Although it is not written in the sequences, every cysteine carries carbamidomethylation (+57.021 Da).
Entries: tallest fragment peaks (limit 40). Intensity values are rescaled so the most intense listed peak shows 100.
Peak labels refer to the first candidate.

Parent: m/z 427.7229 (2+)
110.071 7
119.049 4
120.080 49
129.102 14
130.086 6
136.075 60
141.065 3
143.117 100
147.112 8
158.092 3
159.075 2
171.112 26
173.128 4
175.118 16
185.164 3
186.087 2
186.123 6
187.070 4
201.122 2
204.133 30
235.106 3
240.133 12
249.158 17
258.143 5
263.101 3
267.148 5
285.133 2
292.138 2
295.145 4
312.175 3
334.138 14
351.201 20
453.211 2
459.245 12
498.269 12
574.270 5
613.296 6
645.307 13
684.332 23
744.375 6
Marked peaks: 120.080 F immonium | 129.102 y1-H2O | 130.086 y1-NH3 | 143.117 a2 | 147.112 y1 | 159.075 internal AD-CO | 171.112 b2 | 186.123 y2-H2O | 187.070 internal AD | 204.133 y2 | 235.106 internal DF-CO | 263.101 internal DF | 267.148 internal FF-CO | 295.145 internal FF | 334.138 internal ADF | 351.201 y3 | 498.269 y4 | 613.296 y5 | 684.332 y6
Plausible peptides: {"AVADFFGK": 0.99}
PTMs: none
Calculated mass: 853.4334 Da
Backbone bonds with an ion: 6 of 7
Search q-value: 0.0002
Measured neutral mass: 853.431 Da
Residues the ladder does not order: A1-V2

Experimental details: The sample was digested using trypsin. The spectra come from Q Exactive HF, and fragmentation was by HCD.